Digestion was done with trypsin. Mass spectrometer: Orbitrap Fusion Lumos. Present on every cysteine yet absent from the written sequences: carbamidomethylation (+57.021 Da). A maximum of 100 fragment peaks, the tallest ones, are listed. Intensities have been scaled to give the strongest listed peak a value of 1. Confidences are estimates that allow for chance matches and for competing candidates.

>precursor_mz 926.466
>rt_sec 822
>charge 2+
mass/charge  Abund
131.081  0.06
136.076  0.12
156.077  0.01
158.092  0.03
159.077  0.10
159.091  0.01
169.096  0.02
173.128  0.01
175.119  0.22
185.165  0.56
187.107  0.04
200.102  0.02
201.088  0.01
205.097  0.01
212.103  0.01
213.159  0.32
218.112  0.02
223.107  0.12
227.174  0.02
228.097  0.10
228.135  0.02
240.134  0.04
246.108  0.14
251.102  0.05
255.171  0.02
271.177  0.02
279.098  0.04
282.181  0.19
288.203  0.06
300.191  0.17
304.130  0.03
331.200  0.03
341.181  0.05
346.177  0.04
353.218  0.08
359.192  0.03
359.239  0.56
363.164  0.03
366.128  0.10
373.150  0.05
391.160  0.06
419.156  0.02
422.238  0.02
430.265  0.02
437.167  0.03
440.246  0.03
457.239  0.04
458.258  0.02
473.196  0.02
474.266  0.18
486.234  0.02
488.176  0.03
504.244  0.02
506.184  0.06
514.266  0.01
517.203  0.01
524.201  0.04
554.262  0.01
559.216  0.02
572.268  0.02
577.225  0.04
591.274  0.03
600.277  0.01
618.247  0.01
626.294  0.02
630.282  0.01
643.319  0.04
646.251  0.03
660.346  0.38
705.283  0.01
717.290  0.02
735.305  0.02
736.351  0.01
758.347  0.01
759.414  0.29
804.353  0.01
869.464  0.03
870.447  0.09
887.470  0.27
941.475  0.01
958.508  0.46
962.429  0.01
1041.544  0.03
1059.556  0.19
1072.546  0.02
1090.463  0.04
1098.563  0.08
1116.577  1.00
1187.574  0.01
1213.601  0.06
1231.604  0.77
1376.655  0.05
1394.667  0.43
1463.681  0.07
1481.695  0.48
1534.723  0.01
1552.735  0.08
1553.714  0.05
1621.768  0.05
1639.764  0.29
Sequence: LVSASYDGTAQVWDALR, confident
Mods: none; Formula: C82H126N22O27; Calculated mass: 1850.9163 Da; Matched intensity: 89%; Bonds covered: 15 of 16
Marked peaks: {"175.119": "y1", "288.203": "y2", "359.239": "y3", "474.266": "y4", "660.346": "y5", "759.414": "y6", "887.470": "y7", "958.508": "y8", "1059.556": "y9", "1116.577": "y10", "1231.604": "y11", "1394.667": "y12", "1481.695": "y13", "1552.735": "y14", "1639.764": "y15", "213.159": "b2", "300.191": "b3", "458.258": "b5", "736.351": "b7", "158.092": "y1-NH3", "271.177": "y2-NH3", "457.239": "y4-NH3", "643.319": "y5-NH3", "869.464": "y7-H2O", "870.447": "y7-NH3", "941.475": "y8-NH3", "1041.544": "y9-H2O", "1098.563": "y10-H2O", "1213.601": "y11-H2O", "1376.655": "y12-H2O", "1463.681": "y13-H2O", "1534.723": "y14-H2O", "1621.768": "y15-H2O", "282.181": "b3-H2O", "353.218": "b4-H2O", "440.246": "b5-H2O", "185.165": "a2", "430.265": "a5", "131.081": "internal-SA-CO", "159.077": "internal-SA", "169.096": "internal-VS-H2O", "187.107": "internal-VS", "200.102": "internal-AQ", "223.107": "internal-SY-CO", "228.097": "internal-SAS-H2O", "228.135": "internal-QV", "246.108": "internal-SAS", "251.102": "internal-SY", "279.098": "internal-YD", "366.128": "internal-SYD", "373.150": "internal-WDA", "437.167": "internal-ASYD", "486.234": "internal-WDAL", "136.076": "Imm-Y", "159.091": "Imm-W"}